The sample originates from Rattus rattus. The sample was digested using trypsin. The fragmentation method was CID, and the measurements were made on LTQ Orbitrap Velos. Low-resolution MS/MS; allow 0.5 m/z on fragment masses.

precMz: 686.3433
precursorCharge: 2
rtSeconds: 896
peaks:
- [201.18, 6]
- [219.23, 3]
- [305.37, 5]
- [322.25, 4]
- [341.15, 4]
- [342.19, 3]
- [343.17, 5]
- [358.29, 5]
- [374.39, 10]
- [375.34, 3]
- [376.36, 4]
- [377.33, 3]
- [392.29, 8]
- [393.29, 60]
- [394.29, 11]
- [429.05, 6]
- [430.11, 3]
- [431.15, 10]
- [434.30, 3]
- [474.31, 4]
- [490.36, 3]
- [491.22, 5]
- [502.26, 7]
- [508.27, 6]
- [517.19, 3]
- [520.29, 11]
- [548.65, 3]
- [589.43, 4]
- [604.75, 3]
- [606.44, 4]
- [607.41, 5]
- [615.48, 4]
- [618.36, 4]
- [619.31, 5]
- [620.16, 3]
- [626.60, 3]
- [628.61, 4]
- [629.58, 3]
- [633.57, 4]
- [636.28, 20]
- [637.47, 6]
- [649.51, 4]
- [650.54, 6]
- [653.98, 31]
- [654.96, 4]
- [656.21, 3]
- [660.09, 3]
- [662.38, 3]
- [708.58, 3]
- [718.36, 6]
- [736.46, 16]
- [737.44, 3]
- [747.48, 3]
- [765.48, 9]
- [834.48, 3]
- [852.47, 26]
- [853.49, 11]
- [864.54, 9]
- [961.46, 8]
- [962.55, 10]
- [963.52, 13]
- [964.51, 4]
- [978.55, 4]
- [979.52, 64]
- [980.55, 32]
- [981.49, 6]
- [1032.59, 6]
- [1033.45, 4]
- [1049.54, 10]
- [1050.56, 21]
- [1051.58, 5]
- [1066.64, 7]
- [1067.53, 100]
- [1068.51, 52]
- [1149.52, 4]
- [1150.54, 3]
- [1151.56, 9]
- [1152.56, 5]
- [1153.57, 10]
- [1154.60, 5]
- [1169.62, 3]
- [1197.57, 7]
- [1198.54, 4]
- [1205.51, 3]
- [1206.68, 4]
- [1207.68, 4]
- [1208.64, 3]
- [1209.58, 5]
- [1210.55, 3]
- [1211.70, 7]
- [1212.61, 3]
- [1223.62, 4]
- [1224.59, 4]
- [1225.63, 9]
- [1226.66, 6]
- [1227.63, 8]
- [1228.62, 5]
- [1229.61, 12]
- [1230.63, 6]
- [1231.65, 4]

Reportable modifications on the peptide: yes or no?
Yes. To report: an iTRAQ 8-plex tag on the N-terminus.

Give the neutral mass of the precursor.
Mass (neutral) 1370.672 Da, computed as (m/z − 1.00728) × 2.

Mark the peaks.
y(2) +FR: 322.25
y(3) +A: 393.29
y(4) +D: 508.27
y(5) +Q: 636.28
y(6) +E: 765.48
y(7) +S: 852.47
y(8) +Q: 980.55
b(1) +[iTRAQ8plex]-S: 392.29
b(2) +Q: 520.29
b(3) +S: 607.41
b(4) +E: 736.46
b(5) +Q: 864.54
b(6) +D: 979.52
b(7) +A: 1050.56
b(8) +F: 1197.57
y(5)-18: 618.36
y(5)-17: 619.31
y(6)-18: 747.48
y(6)-18^2+: 374.39
y(7)-18: 834.48
y(8)-17: 963.52
b(2)-18: 502.26
b(3)-18: 589.43
b(4)-18: 718.36
b(6)-18: 961.46
b(7)-18: 1032.59
a(8): 1169.62
b(6)-17 or y(8)-18: 962.55
y(3) 13C: 394.29
y(5) 13C: 637.47
b(4) 13C: 737.44
y(7) 13C: 853.49
y(8)-17 13C: 964.51
y(8) 13C: 981.49
b(7) 13C: 1051.58
b(8) 13C: 1198.54

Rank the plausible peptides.
[iTRAQ8plex]-SQSEQDAFR
Estimated confidence: almost certain
Competing matches: none

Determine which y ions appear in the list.
y2, y3, y4, y5, y6, y7 and y8.

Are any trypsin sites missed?
Count: 0.

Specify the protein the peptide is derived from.
Homer protein homolog 1 (Homer1, Q9Z214, Rattus norvegicus), residues 327 to 335.